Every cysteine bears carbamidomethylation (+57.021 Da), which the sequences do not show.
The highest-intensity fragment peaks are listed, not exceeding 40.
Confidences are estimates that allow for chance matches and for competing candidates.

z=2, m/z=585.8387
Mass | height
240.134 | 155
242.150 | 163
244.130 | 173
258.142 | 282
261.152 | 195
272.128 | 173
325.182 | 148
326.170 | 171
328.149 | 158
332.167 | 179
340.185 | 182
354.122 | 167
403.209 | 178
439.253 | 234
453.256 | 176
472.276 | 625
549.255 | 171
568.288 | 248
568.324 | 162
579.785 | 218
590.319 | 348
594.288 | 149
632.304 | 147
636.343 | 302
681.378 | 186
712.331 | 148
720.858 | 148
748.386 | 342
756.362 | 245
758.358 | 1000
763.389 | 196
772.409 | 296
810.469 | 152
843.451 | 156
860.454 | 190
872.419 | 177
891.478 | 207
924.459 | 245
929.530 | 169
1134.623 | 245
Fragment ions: y4 (472.276) | y8 (929.530) | b2 +QI (242.150) | y7-H2O (810.469) | b3-H2O (325.182) | b3-NH3 (326.170) | b4-NH3 (439.253)
Hits: {"QITIDKPDIK": "60%"}
Measured neutral mass: 1169.663 Da

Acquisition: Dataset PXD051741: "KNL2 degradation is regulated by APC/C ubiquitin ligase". The sample comes from Arabidopsis thaliana. Experimental condition: extract: IgG bead affinity purification, in-gel tryptic digest. The digest was prepared with trypsin. What were the spectra measured on? maXis.